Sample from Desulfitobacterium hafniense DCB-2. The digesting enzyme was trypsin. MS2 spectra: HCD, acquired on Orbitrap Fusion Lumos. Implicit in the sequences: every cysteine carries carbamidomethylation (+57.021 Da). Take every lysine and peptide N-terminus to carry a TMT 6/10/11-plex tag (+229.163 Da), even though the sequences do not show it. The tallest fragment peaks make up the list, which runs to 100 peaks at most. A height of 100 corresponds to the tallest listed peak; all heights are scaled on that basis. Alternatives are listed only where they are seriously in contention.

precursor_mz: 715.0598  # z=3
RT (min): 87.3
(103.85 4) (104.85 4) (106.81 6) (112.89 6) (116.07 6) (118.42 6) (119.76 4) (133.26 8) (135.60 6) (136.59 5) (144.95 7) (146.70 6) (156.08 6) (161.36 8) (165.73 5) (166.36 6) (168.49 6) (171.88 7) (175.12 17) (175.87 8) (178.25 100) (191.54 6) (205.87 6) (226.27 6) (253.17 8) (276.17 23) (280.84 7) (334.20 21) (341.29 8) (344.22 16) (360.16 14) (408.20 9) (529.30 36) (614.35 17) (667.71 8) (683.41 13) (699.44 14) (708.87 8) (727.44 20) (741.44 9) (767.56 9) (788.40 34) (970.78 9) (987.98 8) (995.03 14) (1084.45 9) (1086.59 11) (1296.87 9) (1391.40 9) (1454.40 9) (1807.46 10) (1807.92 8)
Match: NVNGLPFDLRPSAQETR - strong
Molecular formula: C90[13C]4H152N27[15N]O29
Theoretical neutral mass: 2142.1385 Da
Mass error: +8.9 ppm
Share of listed intensity explained: 34%
Interpreted peaks:
- 175.12: y1
- 276.17: y2
- 344.22: b1
- 360.16: internal PFD
- 529.30: y9++
- 614.35: b4
- 699.44: a5
- 708.87: y12++
- 727.44: b5
- 788.40: y7
- 1086.59: b8